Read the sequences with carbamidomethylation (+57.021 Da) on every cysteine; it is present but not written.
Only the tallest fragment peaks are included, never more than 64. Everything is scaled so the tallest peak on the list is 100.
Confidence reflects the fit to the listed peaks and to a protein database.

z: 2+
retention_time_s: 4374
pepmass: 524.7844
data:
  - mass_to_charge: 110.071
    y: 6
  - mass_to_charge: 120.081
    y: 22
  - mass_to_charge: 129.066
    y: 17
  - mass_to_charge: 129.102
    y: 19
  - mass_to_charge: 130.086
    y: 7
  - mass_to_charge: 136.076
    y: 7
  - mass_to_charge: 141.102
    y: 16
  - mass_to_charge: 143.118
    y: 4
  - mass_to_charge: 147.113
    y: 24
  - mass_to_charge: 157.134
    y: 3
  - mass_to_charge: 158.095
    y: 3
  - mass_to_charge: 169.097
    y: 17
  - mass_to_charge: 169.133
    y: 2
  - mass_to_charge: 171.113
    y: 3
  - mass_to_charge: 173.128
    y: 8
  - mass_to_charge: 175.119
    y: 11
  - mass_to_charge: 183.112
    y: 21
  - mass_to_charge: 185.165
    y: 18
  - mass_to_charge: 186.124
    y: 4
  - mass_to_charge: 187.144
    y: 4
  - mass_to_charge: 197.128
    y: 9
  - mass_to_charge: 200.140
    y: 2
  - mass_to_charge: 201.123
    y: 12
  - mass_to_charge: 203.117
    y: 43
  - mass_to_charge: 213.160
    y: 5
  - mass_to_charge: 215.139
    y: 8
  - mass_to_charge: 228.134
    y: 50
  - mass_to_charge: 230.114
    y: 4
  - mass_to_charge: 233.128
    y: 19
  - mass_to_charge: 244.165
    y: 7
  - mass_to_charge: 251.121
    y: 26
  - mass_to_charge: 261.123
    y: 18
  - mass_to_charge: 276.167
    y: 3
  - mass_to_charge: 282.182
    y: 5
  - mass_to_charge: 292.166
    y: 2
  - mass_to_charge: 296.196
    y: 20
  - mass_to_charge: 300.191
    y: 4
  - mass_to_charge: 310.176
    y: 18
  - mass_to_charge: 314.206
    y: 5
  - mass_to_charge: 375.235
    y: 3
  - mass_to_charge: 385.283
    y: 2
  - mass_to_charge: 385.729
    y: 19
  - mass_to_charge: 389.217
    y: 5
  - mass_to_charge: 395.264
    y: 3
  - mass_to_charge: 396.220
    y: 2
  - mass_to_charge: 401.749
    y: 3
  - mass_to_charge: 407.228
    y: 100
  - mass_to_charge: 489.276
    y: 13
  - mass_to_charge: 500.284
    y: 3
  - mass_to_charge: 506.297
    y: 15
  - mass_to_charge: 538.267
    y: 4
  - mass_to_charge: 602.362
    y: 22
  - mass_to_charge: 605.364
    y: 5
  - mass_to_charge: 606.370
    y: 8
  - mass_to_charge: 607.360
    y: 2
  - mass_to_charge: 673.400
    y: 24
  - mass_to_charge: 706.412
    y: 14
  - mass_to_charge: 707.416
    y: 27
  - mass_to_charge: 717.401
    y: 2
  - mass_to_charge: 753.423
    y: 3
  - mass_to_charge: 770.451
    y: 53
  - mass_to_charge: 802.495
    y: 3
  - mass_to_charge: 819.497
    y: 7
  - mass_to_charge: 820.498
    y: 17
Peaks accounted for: 175.12 is y1, 276.17 is y2, 375.24 is y3, 489.28 is y4, 602.36 is y5, 673.40 is y6, 770.45 is y7, 385.73 is y7++, 753.42 is y7-NH3, 251.12 is a2, 282.18 is internal PAL, 120.08 is immonium F
Plausible peptides:
1. FMPALNVTR (confident, 99%)
Mods: none
Molecular formula: C47H77N13O12S
Monoisotopic mass: 1047.5535 Da
Mass error: +0.7 ppm
Share of listed intensity explained: 24%
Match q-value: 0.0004
Protein match: Acetylornithine aminotransferase (argD, Q1LJE1)
Species: Cupriavidus metallidurans
Precursor neutral mass: 1047.554 Da
Another precursor seems to contribute: GAVLTVVPYK (2+, m/z 523.82): 129.07 is b2, 147.11 is y1, 228.13 is b3, 310.18 is y2, 407.23 is y3, 506.30 is y4, 605.36 is y5, 706.41 is y6, 819.50 is y7

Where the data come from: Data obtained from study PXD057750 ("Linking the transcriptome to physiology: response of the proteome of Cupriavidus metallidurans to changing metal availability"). This one is from Cupriavidus metallidurans CH34. The sample: medium: Tris-buffered mineral salt medium with sodium gluconate. Enzyme used for proteolysis: trypsin. The mass spectrometer used was Orbitrap Exploris 480, with HCD as the fragmentation method.